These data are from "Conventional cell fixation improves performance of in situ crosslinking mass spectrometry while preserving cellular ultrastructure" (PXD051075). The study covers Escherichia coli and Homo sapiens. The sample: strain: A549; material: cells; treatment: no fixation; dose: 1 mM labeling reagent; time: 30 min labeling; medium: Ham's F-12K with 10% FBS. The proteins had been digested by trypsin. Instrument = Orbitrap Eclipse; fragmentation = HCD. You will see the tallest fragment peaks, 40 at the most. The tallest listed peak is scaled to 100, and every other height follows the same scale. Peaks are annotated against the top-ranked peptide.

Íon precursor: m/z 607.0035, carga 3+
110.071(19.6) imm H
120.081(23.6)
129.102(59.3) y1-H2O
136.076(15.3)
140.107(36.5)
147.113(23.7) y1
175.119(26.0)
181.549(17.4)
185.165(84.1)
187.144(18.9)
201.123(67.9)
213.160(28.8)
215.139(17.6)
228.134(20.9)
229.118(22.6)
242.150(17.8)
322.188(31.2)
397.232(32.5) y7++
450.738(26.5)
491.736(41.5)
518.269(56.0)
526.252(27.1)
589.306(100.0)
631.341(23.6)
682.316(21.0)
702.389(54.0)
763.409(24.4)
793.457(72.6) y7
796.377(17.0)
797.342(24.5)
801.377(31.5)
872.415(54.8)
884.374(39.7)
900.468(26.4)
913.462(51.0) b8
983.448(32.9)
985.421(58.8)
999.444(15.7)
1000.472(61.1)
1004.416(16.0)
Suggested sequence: KAEVEGK[Propionyl]DLPEHAVLK
How sure: very weak, 25%
Other contenders: K[Propionyl]AEVEGKDLPEHAVLK - very weak, 15%
The site of the modification is ambiguous.